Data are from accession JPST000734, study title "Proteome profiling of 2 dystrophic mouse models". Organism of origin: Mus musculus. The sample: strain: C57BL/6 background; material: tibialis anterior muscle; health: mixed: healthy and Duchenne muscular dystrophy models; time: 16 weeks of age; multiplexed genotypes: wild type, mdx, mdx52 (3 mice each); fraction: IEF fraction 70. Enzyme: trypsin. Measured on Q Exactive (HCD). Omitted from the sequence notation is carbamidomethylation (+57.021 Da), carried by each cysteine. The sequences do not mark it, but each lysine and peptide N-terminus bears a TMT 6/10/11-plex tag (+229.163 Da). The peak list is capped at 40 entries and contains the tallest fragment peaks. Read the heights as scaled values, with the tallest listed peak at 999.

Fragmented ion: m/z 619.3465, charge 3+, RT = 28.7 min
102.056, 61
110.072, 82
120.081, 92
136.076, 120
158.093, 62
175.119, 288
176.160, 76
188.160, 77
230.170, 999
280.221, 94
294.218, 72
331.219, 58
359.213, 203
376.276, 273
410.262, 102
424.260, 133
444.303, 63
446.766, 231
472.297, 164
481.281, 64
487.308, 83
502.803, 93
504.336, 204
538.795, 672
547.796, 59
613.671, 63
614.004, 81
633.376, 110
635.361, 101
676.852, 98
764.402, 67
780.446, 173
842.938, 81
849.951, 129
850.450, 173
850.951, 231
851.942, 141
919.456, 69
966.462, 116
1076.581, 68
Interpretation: KMENDFEQK
Confidence in the match: near certain
Molecular formula: C73[13C]12H137N16[15N]3O24S | Theoretical neutral mass: 1855.0118 Da | Explained intensity: 53% | Bond coverage: 7 of 8 | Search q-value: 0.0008 | Species: Mus musculus
What each peak is: 102.056 = E immonium, 120.081 = F immonium, 230.170 = intact tag, 294.218 = b1 2+, 376.276 = y1, 424.260 = b3 2+, 481.281 = b4 2+, 487.308 = y2-NH3, 504.336 = y2, 538.795 = b5 2+, 613.671 = parent-NH3 3+, 614.004 = parent-NH3 3+ isotope, 633.376 = y3, 676.852 = b7 2+, 780.446 = y4, 1076.581 = b5